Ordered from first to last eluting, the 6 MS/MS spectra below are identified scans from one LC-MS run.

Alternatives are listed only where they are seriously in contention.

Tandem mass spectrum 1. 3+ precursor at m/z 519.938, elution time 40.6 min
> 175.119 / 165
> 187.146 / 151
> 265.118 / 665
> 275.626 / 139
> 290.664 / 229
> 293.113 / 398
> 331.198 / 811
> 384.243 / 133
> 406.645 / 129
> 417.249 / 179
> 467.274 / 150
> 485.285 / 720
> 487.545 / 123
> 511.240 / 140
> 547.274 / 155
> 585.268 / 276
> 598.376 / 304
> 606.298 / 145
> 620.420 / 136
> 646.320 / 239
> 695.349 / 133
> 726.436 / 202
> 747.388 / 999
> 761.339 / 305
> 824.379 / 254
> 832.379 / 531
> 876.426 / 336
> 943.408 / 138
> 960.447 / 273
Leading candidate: RVQTLQADNDELR [0.99]
Elemental formula: C63H108N22O24
Taxon: Hypsibius exemplaris
Peak labels: y1 175.119; b3 384.243; y3 417.249; b4-H2O 467.274; b4 485.285; b5 598.376; y5 646.320; b6 726.436; y6 761.339; y7 832.379; y8-NH3 943.408; y8 960.447

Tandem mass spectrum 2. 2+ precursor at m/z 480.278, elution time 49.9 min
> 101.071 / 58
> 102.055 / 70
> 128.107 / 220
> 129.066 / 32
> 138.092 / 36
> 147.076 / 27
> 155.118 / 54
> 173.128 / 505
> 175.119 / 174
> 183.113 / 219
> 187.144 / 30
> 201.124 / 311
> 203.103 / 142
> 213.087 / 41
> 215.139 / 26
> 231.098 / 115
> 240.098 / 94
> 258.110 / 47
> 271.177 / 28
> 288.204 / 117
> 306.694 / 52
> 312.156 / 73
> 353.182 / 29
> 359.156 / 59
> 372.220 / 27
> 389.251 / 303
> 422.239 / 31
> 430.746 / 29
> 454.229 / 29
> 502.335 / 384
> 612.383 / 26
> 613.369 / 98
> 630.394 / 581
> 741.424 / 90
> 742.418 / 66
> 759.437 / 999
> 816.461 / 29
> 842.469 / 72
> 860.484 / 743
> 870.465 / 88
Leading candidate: VTEQLTLR [0.99]
Elemental formula: C41H74N12O14
Taxon: Hypsibius exemplaris
Peak labels: imm(Q) 101.071; imm(E) 102.055; a2 173.128; y1 175.119; b2-H2O 183.113; int LT-CO 187.144; b2 201.124; int TE-CO 203.103; int TE-H2O 213.087; int LT 215.139; int TE 231.098; int EQ-H2O 240.098; int EQ 258.110; y2-NH3 271.177; y2 288.204; y5-H2O^2 306.694; b3-H2O 312.156; int TEQ 359.156; y3-NH3 372.220; y3 389.251; y7^2 430.746; y4 502.335; y5-H2O 612.383; y5-NH3 613.369; y5 630.394; y6-H2O 741.424; y6 759.437; y7-H2O 842.469; y7 860.484

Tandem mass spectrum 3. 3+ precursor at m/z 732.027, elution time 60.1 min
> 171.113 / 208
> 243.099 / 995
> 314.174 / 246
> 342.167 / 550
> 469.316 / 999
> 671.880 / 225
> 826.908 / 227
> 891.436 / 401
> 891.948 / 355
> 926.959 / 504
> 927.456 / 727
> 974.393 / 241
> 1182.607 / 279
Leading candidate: [+42.0106]-AEVAEEQDVEQAGQQAPPKK [0.90]
Elemental formula: C92H148N26O36
Taxon: Hypsibius exemplaris
Peak labels: int VA 171.113; b2 243.099; a3 314.174; b3 342.167; y4 469.316; y16^2 891.436; y17^2 926.959; y17^2 M+1 927.456

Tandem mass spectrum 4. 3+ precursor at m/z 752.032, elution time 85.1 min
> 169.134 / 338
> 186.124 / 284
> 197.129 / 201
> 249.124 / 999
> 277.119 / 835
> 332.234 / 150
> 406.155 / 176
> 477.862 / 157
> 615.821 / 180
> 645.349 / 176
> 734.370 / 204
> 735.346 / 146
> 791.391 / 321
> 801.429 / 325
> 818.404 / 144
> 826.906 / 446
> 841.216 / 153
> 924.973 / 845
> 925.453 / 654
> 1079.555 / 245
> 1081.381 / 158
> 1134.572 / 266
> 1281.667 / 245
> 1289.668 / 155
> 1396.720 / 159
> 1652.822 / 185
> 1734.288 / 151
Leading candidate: FEEPVANADFGYLTNADRPK [0.90]
Elemental formula: C101H148N26O33
Taxon: Hypsibius exemplaris
Peak labels: int PV-CO 169.134; int PV 197.129; a2 249.124; b2 277.119; b3 406.155; y13^2 734.370; y14^2 791.391; y7 801.429; y15-NH3^2 818.404; y15^2 826.906; y17^2 924.973; y11 1281.667; y12 1396.720; y15 1652.822

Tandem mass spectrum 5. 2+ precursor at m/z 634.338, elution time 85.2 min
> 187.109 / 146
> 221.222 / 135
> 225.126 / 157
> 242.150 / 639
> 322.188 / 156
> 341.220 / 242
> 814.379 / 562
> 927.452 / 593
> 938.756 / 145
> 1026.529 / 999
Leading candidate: LQVLYEAEFR [0.90]
Elemental formula: C59H90N14O17
Taxon: Hypsibius exemplaris
Peak labels: b2-NH3 225.126; b2 242.150; y2 322.188; b3 341.220; y6 814.379; y7 927.452; y8 1026.529

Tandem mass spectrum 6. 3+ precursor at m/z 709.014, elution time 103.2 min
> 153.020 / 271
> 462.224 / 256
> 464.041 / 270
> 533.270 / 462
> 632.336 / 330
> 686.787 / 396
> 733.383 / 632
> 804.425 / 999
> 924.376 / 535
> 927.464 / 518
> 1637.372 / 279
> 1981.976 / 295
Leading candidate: TGIEM[+15.9949]FNDIANVATVAASER [0.90]
Elemental formula: C89H145N25O33S
Taxon: Hypsibius exemplaris
Peak labels: y4 462.224; y5 533.270; y6 632.336; y7 733.383; y8 804.425; b8 924.376

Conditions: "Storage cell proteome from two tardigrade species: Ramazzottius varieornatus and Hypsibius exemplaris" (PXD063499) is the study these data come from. Species listed for the study: Ramazzottius varieornatus and Hypsibius exemplaris. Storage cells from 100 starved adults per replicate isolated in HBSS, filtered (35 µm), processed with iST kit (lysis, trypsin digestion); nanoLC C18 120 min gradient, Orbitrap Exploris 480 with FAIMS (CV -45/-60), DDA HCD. Conditions of this sample: material: storage cells; treatment: starved 48 h. Proteins were subjected to digestion with trypsin. The peptide ions were fragmented by HCD; the mass spectrometer was Orbitrap Exploris 480.